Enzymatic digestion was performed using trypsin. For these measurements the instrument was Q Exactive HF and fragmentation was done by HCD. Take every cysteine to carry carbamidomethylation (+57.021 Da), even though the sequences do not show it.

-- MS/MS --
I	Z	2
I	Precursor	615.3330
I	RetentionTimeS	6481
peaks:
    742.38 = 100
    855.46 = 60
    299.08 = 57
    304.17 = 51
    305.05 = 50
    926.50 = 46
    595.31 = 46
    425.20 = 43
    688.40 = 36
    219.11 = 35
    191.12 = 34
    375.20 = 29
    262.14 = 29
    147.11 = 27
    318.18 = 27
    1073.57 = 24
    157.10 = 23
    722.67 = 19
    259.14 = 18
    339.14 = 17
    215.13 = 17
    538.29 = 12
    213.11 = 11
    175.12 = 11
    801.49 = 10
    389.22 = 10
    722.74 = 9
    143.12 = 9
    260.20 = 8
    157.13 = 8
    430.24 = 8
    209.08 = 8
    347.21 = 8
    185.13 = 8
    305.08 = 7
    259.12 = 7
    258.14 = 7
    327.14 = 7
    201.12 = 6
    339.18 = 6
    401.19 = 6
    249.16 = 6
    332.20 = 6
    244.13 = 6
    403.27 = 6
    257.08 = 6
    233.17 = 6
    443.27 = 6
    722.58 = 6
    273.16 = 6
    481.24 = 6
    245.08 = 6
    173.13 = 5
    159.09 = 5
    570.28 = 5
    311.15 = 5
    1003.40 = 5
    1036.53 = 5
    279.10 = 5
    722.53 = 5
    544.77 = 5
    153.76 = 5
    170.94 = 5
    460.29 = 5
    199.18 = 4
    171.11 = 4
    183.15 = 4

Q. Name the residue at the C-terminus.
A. K = lysine.

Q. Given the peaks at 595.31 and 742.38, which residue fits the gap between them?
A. The observed gap, 147.07, agrees with the residue mass of phenylalanine (F), 147.07.

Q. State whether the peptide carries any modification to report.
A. No, nothing to report.

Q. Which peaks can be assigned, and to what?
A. {"y_1": 147.11, "y_2": 262.14, "y_3": 425.20, "y_4": 538.29, "y_5": 595.31, "y_6": 742.38, "y_7": 855.46, "y_8": 926.50, "y_9": 1073.57, "b_2": 157.10, "b_3": 304.17, "b_4": 375.20, "y_2-H2O": 244.13, "a_4": 347.21, "internal GL-CO": 143.12, "internal AI-CO": 157.13, "internal GL": 171.11, "internal AI": 185.13, "internal FA-CO": 191.12, "internal FA": 219.11, "internal YD": 279.10, "internal VFA": 318.18, "internal FAI": 332.20, "internal AIFG": 389.22, "internal FGLY": 481.24}

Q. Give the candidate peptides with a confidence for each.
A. GVFAIFGLYDK [very high, 99%]

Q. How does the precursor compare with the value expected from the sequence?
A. m/z (calc) = 615.3319; error = +1.8 ppm.